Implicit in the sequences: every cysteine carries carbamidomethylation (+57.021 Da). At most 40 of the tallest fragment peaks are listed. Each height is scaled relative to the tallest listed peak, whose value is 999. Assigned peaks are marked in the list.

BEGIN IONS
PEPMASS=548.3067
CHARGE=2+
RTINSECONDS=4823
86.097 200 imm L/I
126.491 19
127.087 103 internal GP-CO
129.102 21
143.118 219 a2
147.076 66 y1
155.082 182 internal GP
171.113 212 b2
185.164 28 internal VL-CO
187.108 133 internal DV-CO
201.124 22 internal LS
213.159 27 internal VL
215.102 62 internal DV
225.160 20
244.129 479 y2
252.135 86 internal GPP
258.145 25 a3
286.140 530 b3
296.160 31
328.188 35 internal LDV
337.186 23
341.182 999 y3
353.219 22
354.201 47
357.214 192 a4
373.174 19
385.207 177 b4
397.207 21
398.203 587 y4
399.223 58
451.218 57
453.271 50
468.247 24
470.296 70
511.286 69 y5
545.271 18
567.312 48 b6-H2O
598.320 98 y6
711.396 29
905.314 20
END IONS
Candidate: GLDVLSLGPPQ [99%]
Mods: none
Formula: C49H82N12O16
Theoretical neutral mass: 1094.5972 Da
Precursor mass error: +1.5 ppm
Intensity explained: 89%
Bonds covered: 9 of 10
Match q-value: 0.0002
Protein: Rieske domain-containing protein (SMACR_09295, A0A8S9A1D5)
Residues: 588-598
Observed mass: 1094.599 Da
Cleavage: one end was not made by the enzyme

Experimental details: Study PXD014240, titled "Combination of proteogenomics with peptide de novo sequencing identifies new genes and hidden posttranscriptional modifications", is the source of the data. Sample source (organism): Sordaria macrospora. Conditions of this sample: strain: R19027 (wild type); genotype: wild type; genome: PRJNA391581; material: mycelium; time: 7 days; medium: BMM liquid medium; method: trypsin digestion, pH 8. The enzyme used for digestion was trypsin.